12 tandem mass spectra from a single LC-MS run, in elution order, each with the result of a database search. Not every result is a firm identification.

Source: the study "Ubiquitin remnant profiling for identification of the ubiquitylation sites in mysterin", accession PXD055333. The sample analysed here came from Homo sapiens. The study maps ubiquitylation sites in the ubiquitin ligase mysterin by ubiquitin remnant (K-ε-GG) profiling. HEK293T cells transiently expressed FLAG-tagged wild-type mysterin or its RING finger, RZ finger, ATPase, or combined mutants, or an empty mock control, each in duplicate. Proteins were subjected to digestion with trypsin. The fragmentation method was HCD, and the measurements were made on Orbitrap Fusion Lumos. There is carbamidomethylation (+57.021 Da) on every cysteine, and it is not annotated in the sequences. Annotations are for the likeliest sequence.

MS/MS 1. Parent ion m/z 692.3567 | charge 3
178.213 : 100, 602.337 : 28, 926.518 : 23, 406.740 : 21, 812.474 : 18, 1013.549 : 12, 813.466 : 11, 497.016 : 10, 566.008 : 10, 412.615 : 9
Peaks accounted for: 602.337 = y4; 812.474 = y6 +PL; 406.740 = y6^2; 926.518 = y8 +GG; 1013.549 = y9 +S
Best match: LNEAKEEFTSGGPLGQK(gg)R
Assignment confidence: 60%
Precursor neutral mass: 2074.048 Da

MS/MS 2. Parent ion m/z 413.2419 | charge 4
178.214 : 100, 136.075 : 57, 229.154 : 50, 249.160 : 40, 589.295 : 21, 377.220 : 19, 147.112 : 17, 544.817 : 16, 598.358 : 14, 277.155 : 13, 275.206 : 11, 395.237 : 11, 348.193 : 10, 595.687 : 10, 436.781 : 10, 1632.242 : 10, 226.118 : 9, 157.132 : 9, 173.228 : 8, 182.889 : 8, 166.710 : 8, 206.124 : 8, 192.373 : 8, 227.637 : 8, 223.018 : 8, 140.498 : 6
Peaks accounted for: 147.112 = y1 +K; 275.206 = y2 +K; 436.781 = y6^2; 544.817 = y8^2 +TD; 277.155 = b2 +YI; 348.193 = b3 +A; 249.160 = a2; 598.358 = internal K(gg)ELL; 136.075 = imm. Y
Best match: YIATITDK(gg)ELLKK
Assignment confidence: 95%
Calculated monoisotopic mass: 1648.9400 Da
Backbone bonds with an ion: 6 of 12
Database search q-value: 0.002
From protein: Ankyrin repeat and KH domain-containing protein 1 (ANKHD1, Q8IWZ3)
Protein's organism: Homo sapiens
Precursor neutral mass: 1648.938 Da

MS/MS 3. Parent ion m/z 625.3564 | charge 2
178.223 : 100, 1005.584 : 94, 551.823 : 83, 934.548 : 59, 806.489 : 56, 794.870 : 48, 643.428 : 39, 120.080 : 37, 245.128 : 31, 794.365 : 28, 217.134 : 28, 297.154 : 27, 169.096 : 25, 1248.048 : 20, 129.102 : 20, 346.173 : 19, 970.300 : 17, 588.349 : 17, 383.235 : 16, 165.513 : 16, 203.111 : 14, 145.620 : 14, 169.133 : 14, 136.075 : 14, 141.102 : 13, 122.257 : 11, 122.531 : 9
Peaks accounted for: 643.428 = y4; 806.489 = y5 +Y; 934.548 = y6 +Q; 1005.584 = y7 +A; 551.823 = y8^2 +P; 245.128 = b2 +FP; 217.134 = a2; 141.102 = internal PA-28; 169.096 = internal PA; 297.154 = internal PAQ; 120.080 = imm. F; 136.075 = imm. Y
Best match: FPAQYLK(gg)LR
Assignment confidence: 99%
Calculated monoisotopic mass: 1248.6979 Da
Backbone bonds with an ion: 5 of 8
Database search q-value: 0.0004
From protein: Superkiller complex protein 2 (SKIC2, Q15477)
Protein's organism: Homo sapiens
Precursor neutral mass: 1248.698 Da

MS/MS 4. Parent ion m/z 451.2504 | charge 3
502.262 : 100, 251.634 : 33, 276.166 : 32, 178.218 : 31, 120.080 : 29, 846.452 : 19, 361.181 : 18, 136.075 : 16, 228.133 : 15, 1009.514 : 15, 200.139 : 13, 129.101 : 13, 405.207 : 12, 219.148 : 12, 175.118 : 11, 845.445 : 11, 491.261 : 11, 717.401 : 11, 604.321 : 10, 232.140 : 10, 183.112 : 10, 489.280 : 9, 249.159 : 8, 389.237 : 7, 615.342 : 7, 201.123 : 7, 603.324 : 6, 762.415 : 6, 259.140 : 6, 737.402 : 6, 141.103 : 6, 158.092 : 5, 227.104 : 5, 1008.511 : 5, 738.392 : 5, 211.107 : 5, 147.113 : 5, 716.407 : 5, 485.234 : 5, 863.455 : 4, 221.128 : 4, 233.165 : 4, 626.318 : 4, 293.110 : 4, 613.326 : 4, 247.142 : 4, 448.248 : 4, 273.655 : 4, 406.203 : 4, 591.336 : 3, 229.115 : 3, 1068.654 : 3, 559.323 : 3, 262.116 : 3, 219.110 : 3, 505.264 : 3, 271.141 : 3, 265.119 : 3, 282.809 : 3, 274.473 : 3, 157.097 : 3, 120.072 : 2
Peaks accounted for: 175.118 = y1 +R; 276.166 = y2 +T; 405.207 = y3 +E; 502.262 = y4 +P; 251.634 = y4^2; 615.342 = y5 +L; 762.415 = y6 +F; 863.455 = y7 +T; 247.142 = b2 +VF; 489.280 = b3 +K(gg); 737.402 = b5 +TF; 158.092 = y1-17; 259.140 = y2-17; 485.234 = y4-17; 845.445 = y7-18; 219.148 = a2; 491.261 = internal FK(gg)T; 120.080 = imm. F
Best match: VFK(gg)TFLPETR
Assignment confidence: 99%
Calculated monoisotopic mass: 1350.7296 Da
Backbone bonds with an ion: 8 of 9
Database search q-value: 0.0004
From protein: Protein ecdysoneless homolog (ECD, O95905)
Protein's organism: Homo sapiens
Precursor neutral mass: 1350.729 Da

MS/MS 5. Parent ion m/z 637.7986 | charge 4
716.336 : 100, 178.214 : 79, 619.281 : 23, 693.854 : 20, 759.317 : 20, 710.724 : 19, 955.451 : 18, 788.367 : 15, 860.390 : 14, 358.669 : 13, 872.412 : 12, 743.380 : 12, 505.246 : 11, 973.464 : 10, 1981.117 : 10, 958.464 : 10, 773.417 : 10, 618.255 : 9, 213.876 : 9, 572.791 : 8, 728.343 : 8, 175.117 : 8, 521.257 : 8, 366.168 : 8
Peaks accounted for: 175.117 = y1 +R; 505.246 = y5; 619.281 = y6 +N; 716.336 = y7 +P; 358.669 = y7^2; 958.464 = y8 +K(gg); 788.367 = y13^2; 759.317 = b6; 872.412 = b7 +I; 973.464 = b8 +T; 955.451 = b8-18
Best match: ICANHYITPMM(ox)ELK(gg)PNAGSDR
Assignment confidence: 50%
Other contenders: ICANHYITPM(ox)MELK(gg)PNAGSDR, probability 40%
From protein: Ran-specific GTPase-activating protein (RANBP1, P43487)
Protein's organism: Homo sapiens
Precursor neutral mass: 2547.165 Da

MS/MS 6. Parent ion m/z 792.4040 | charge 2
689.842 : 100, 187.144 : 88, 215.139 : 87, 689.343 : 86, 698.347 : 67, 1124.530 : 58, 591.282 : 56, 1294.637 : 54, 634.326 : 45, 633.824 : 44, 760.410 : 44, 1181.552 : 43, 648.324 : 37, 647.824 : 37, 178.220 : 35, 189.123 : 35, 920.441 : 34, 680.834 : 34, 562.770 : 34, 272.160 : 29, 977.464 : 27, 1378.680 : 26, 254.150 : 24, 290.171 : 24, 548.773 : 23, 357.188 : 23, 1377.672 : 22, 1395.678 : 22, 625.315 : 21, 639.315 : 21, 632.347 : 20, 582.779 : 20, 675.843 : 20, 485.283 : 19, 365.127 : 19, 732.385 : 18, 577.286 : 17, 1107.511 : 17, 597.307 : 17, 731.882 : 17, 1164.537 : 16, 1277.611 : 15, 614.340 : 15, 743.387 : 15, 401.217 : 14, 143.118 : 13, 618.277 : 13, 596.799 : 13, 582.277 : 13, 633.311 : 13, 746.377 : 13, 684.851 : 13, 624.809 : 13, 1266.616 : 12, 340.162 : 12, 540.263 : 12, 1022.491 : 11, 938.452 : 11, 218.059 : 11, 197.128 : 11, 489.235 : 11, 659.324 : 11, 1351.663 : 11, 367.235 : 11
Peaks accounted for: 189.123 = y2 +IG; 290.171 = y3 +T; 357.188 = b2 +K(gg)N; 485.283 = b3 +K; 632.347 = b4 +F; 760.410 = b5 +Q; 920.441 = b6 +C; 977.464 = b7 +G; 489.235 = b7^2; 1124.530 = b8 +F; 562.770 = b8^2; 1181.552 = b9 +G; 591.282 = b9^2; 1294.637 = b10 +L; 647.824 = b10^2; 1395.678 = b11 +T; 698.347 = b11^2; 272.160 = y3-18; 340.162 = b2-17; 614.340 = b4-18; 743.387 = b5-17; 1107.511 = b8-17; 582.277 = b9-18^2; 1277.611 = b10-17; 639.315 = b10-17^2; 1377.672 = b11-18; 689.343 = b11-18^2; 746.377 = b12-17^2; 187.144 = internal LT-28; 197.128 = internal LT-18; 215.139 = internal LT; 218.059 = internal CG; 365.127 = internal CGF; 648.324 = b10^2 13C; 689.842 = b11-18^2 13C; 1378.680 = b11-18 13C
Best match: K(gg)NKFQCGFGLTIG
Assignment confidence: 95%
Calculated monoisotopic mass: 1582.7926 Da
Backbone bonds with an ion: 10 of 12
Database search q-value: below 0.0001
From protein: Mitochondrial import receptor subunit TOM40 homolog (TOMM40, O96008)
Protein's organism: Homo sapiens
Precursor neutral mass: 1582.793 Da

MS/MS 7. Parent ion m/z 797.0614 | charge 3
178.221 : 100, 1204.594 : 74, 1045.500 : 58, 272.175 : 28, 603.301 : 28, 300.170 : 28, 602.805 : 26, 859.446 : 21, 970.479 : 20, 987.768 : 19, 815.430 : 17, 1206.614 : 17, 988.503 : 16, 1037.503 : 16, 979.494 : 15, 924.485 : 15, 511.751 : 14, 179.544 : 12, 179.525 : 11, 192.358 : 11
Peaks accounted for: 970.479 = y6; 1204.594 = y8 +PH; 602.805 = y8^2; 815.430 = y12^2; 1045.500 = y16^2; 300.170 = b2 +LW; 272.175 = a2
Best match: LWDEESAQLLPHWK(gg)ETHR
Assignment confidence: 60%
Precursor neutral mass: 2388.162 Da

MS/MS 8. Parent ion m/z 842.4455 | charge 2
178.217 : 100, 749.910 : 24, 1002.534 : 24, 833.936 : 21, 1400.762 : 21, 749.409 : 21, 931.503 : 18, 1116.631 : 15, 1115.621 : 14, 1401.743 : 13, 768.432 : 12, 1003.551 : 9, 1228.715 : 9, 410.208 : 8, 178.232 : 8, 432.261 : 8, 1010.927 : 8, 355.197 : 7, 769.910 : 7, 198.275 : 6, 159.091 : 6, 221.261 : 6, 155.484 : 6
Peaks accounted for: 768.432 = y5; 931.503 = y6 +Y; 1002.534 = y7 +A; 1115.621 = y8 +L; 1228.715 = y9 +I; 1400.762 = y11 +GD; 749.409 = y12^2 +P; 833.936 = precursor-17^2; 159.091 = imm. W; 749.910 = y12^2 13C; 1116.631 = y8 13C
Best match: WPGDILAYK(gg)EHLK
Assignment confidence: 95%
Calculated monoisotopic mass: 1682.8780 Da
Backbone bonds with an ion: 7 of 12
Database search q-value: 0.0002
From protein: ATP-binding cassette sub-family F member 2 (ABCF2, Q9UG63)
Protein's organism: Homo sapiens
Precursor neutral mass: 1682.876 Da

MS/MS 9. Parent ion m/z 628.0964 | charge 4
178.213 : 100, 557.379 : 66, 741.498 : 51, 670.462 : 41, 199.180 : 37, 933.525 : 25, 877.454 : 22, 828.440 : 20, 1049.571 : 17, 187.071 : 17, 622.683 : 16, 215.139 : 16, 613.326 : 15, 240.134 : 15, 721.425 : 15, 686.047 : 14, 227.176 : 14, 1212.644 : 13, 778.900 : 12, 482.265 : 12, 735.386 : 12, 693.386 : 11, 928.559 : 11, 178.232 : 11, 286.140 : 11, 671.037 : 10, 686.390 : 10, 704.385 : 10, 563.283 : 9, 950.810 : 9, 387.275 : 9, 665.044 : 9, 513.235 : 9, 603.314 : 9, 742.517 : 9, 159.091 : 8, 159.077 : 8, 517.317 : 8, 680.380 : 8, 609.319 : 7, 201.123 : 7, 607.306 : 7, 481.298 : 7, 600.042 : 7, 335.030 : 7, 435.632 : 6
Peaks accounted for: 387.275 = y3 +VIR; 557.379 = y5 +GL; 670.462 = y6 +L; 741.498 = y7 +A; 933.525 = y16^2; 622.683 = y16^3; 704.385 = y19^3 +TGS; 187.071 = b2 +EG; 286.140 = b3 +V; 482.265 = b5-18; 159.077 = a2
Best match: EGVLTGSPEQKEEAAK(gg)ALGLVIR
Assignment confidence: 80%
Other contenders: EGVLTGSPEQK(gg)EEAAKALGLVIR, probability 10%
From protein: Stalled ribosome sensor GCN1 (GCN1, Q92616)
Protein's organism: Homo sapiens
Precursor neutral mass: 2508.356 Da

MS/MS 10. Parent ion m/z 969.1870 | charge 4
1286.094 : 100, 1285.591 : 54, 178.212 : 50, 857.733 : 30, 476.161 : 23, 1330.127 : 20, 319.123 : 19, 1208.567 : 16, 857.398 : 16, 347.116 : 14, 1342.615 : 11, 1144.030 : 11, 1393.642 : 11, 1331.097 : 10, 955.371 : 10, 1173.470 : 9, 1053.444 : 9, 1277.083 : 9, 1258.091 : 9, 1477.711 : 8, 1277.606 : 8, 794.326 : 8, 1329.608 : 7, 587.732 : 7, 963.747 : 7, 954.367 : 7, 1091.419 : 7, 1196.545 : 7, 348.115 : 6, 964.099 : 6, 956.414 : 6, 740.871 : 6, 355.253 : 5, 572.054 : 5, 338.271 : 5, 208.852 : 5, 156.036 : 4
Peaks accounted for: 794.326 = y7; 954.367 = y8 +C; 1053.444 = y9 +V; 1285.591 = y22^2; 857.398 = y22^3; 347.116 = b2 +CW; 476.161 = b3 +E; 1277.083 = y22-17^2; 1173.470 = b10-18; 319.123 = a2; 857.733 = y22^3 13C; 1286.094 = y22^2 13C
Best match: CWEVQDSGQTIPK(gg)AQQMHTGPVLDVCWSDDGSK
Assignment confidence: 60%
Precursor neutral mass: 3872.719 Da

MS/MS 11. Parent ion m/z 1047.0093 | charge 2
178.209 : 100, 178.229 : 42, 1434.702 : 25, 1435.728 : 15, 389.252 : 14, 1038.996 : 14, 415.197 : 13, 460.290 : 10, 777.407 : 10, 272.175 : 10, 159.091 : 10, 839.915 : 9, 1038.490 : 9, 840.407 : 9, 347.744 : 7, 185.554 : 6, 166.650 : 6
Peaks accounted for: 389.252 = y2 +K(gg)K; 460.290 = y3 +A; 777.407 = y5 +WM; 1434.702 = y10; 839.915 = y12^2 +ML; 415.197 = b3 +WLD; 272.175 = a2; 1038.490 = precursor-17^2; 159.091 = imm. W; 1038.996 = precursor-17^2 13C
Best match: WLDMLNNWDKWMAK(gg)K
Assignment confidence: 85%
Calculated monoisotopic mass: 2092.0023 Da
Backbone bonds with an ion: 5 of 14
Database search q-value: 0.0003
From protein: TBC1 domain family member 10A (TBC1D10A, Q9BXI6)
Protein's organism: Homo sapiens
Precursor neutral mass: 2092.004 Da

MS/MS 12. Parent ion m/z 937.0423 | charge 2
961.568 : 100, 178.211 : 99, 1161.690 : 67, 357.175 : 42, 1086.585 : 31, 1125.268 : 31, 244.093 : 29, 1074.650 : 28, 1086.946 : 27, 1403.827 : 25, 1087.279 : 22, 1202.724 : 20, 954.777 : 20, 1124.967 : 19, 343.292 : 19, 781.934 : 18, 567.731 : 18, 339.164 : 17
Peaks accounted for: 961.568 = y9; 1074.650 = y10 +L; 1161.690 = y11 +S; 1403.827 = y12 +K(gg); 244.093 = b2 +EN; 357.175 = b3 +L; 339.164 = b3-18
Best match: ENLLK(gg)SLPASLSFLVK
Assignment confidence: 90%
Calculated monoisotopic mass: 1872.0720 Da
Backbone bonds with an ion: 6 of 15
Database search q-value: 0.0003
From protein: Protein scribble homolog (SCRIB, Q14160)
Protein's organism: Homo sapiens
Precursor neutral mass: 1872.070 Da